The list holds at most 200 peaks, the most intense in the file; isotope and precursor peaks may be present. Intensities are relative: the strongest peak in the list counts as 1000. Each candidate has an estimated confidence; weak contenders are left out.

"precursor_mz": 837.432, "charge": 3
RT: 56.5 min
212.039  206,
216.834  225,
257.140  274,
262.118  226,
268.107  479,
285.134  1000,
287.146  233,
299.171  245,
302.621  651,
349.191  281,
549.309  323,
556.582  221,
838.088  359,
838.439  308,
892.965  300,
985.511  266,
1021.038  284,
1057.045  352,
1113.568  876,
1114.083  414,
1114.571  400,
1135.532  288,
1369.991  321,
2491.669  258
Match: FHNAAGQVQELPRDAVLDSLAMK
Certainty: 0.90
Next best: none in contention
Elemental formula: C109H176N32O34S; Theoretical neutral mass: 2509.2747 Da; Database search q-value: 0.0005; Source protein: LTD domain-containing protein (ASPBRDRAFT_61553, A0A1L9V2F2); Position in protein: 293-315; Organism: Aspergillus brasiliensis; Precursor neutral mass: 2509.274 Da
Matched peaks: 257.140 a2, 285.134 b2, 349.191 y3, 549.309 y5, 892.965 y16++, 985.511 y18++, 1021.038 y19++, 1113.568 y21++

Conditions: The sample was taken from Aspergillus brasiliensis CBS 101740. The sample: strain: CBS 101740; material: conidia; treatment: pulsed light; dose: 1.24 J/cm2. Digestion enzyme: trypsin. Recorded on Q Exactive HF.